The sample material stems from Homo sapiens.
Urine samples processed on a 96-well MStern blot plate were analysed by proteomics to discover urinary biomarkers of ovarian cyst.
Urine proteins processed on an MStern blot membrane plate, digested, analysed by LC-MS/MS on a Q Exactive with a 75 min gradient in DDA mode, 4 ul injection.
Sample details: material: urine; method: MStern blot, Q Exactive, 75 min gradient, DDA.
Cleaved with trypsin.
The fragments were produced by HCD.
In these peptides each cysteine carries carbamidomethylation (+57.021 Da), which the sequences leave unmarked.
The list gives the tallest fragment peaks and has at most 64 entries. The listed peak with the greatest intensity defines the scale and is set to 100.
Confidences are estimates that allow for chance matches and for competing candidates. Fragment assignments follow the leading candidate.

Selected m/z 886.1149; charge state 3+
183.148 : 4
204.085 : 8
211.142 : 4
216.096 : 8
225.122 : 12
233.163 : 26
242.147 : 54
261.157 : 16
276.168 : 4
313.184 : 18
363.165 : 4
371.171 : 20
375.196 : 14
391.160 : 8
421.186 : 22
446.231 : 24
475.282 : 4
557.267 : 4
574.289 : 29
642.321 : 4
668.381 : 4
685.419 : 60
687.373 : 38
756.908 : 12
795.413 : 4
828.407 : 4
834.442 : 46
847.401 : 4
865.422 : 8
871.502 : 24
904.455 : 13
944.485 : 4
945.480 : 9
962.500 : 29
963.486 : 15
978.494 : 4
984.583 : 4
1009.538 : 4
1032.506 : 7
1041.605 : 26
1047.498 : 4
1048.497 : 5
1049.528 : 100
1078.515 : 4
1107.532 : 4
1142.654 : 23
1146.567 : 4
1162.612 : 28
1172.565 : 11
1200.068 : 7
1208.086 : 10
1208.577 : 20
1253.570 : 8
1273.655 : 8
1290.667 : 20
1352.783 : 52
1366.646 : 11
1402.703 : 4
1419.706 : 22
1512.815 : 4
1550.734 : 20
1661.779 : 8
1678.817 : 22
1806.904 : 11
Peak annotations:
  1049.528 y9
  242.147 b2
  834.442 y7
  687.373 y6
  574.289 y5
  962.500 y8
  1162.612 y10
  233.163 int. FL-CO
  446.231 y4
  1419.706 y12
  1678.817 y14
  1550.734 y13
  1290.667 y11
  313.184 b3
  261.157 int. FL
  375.196 y3
  225.122 b2-NH3
  1366.646 b12
  1806.904 y15
  1172.565 y20 2+
  1208.086 y21 2+
  945.480 y8-NH3
  1273.655 y11-NH3
  216.096 int. SQ
  1661.779 y14-NH3
  391.160 int. ASTM
  1032.506 y9-NH3
  1402.703 y12-NH3
  978.494 b9
  557.267 y5-NH3
  1078.515 y18 2+
  363.165 int. SQF
  944.485 y8-H2O
  276.168 int. FK
Peptide call: IQASTMAFKQMEQISQFLQAAER [almost certain, 99%]
Modified residues: none | Molecular formula: C115H186N32O36S2 | Explained intensity: 63% | Backbone bonds with an ion: 16 of 22 | Taxon: Homo sapiens